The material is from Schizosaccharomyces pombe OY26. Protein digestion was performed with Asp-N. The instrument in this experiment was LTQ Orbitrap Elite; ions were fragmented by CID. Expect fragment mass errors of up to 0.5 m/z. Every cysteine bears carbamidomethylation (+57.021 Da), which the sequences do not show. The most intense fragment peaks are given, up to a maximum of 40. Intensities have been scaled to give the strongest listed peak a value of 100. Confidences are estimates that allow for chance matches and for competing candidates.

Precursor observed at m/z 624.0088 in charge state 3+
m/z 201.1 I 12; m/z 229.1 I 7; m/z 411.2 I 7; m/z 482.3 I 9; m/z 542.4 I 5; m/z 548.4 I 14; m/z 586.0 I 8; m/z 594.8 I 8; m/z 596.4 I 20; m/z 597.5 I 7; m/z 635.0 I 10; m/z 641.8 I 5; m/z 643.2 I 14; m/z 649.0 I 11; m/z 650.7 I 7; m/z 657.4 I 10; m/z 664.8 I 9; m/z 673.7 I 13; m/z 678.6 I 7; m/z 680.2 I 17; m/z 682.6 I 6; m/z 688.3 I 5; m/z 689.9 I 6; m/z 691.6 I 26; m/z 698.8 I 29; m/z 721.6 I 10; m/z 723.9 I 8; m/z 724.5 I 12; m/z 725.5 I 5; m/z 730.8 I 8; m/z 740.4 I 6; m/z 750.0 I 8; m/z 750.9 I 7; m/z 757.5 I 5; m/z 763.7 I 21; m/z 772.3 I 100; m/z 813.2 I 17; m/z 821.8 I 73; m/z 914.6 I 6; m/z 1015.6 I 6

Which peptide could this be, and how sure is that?
DLVFLRGLTMQNAVHR
Confidence: secure, 99%

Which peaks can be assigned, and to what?
| m/z | ion |
|---|---|
| 201.1 | a2+ |
| 229.1 | b2+ |
| 411.2 | y3+ |
| 482.3 | y4+ |
| 548.4 | y14+++ |
| 586.0 | y15+++ |
| 596.4 | y5+ |
| 597.5 | y5+ iso1 |
| 641.8 | y11++ |
| 698.8 | y12++ |
| 721.6 | b13-H2O++ |
| 724.5 | y6+ |
| 725.5 | y6+ iso1 |
| 730.8 | b13++ |
| 772.3 | y13++ |
| 821.8 | y14++ |
| 914.6 | b8+ |
| 1015.6 | b9+ |

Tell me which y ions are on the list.
y3, y4, y5, y6, y11, y12, y13, y14 and y15.

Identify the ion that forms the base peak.
Peak at m/z 772.3, assigned y13++: the last 13 residues (FLRGLTMQNAVHR), charge 2+.

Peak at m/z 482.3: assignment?
The peak at m/z 482.3 is assigned to y4+, which represents the last 4 residues (AVHR), charge 1+.